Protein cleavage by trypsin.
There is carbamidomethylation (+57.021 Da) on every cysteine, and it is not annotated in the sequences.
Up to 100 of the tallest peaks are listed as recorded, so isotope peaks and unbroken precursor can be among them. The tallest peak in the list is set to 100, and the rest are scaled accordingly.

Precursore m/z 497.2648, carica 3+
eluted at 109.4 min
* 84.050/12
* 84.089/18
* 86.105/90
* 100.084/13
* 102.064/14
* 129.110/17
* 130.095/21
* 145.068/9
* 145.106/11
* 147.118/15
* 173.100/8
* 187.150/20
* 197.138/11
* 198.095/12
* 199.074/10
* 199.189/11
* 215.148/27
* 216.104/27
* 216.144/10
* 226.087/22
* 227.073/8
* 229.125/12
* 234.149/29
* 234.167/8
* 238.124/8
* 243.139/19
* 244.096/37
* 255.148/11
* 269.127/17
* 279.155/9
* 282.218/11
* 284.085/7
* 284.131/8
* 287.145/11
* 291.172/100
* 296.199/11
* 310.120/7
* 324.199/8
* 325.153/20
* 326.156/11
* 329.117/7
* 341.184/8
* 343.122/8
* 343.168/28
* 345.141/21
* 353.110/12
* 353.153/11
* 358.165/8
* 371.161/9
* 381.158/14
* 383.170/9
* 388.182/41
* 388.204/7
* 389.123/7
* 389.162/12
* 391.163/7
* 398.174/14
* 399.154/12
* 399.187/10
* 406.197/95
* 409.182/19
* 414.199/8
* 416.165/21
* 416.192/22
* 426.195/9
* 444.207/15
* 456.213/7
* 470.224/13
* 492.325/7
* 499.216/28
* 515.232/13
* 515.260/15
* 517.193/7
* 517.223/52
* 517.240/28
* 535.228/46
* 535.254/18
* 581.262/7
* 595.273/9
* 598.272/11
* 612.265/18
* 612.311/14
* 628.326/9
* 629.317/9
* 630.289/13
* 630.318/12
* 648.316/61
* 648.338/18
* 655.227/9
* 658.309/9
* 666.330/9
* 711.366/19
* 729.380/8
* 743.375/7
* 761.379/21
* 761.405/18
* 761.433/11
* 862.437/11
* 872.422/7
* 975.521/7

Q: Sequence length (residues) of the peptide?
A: Peptide length = 14 residues.

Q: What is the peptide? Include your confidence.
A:
1. ATNEVLTILEN(+0.98)GSK, probability 99%

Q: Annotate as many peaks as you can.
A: y1 147.118, y2 234.149, y3 291.172, y4 406.197, y5 535.228, y6 648.316, y7 761.405, y8 862.437, y9 975.521, b3 287.145, b4 416.165, b5 515.260, b6 628.326, b7 729.380, y4-H2O 388.182, y4-NH3 389.162, y5-H2O 517.223, y6-H2O 630.318, y7-H2O 743.375, b3-H2O 269.127, b4-H2O 398.174, b4-NH3 399.154, b7-H2O 711.366, int NEV-H2O 325.153, int NEV 343.168, int TNE 345.141, int LEN(+0.98) 358.165, int TNEV 444.207

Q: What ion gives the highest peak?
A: m/z 291.172 corresponds to y3, i.e. the last 3 residues (GSK), charge 1+.